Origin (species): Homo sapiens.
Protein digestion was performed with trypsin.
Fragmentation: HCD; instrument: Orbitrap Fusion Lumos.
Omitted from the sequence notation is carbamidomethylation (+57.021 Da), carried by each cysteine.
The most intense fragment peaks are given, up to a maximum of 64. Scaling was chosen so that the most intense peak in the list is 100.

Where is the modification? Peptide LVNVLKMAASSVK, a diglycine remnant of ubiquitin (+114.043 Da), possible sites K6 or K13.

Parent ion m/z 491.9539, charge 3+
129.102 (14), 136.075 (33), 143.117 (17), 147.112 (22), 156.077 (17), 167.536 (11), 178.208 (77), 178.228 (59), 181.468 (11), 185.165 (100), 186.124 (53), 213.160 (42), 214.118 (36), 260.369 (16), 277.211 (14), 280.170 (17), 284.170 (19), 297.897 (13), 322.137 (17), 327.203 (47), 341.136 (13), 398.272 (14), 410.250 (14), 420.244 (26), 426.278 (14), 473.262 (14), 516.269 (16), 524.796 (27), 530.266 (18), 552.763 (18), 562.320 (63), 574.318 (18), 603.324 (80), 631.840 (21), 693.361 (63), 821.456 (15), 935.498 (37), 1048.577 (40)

It is on K6, making the peptide LVNVLK(+114.04)MAASSVK. ion(s): y4 at 420.244, y6 at 562.320 and y7 at 693.361 | fits: K6 | does not fit: K13.

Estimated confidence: 99%
Peak annotations:
y1 147.112
y4 420.244
y6 562.320
y7 693.361
y8 935.498
y9 1048.577
y9^2 524.796
b2 213.160
b3 327.203
b4 426.278
y1-H2O 129.102
a2 185.165
internal-VN-CO 186.124
internal-VN 214.118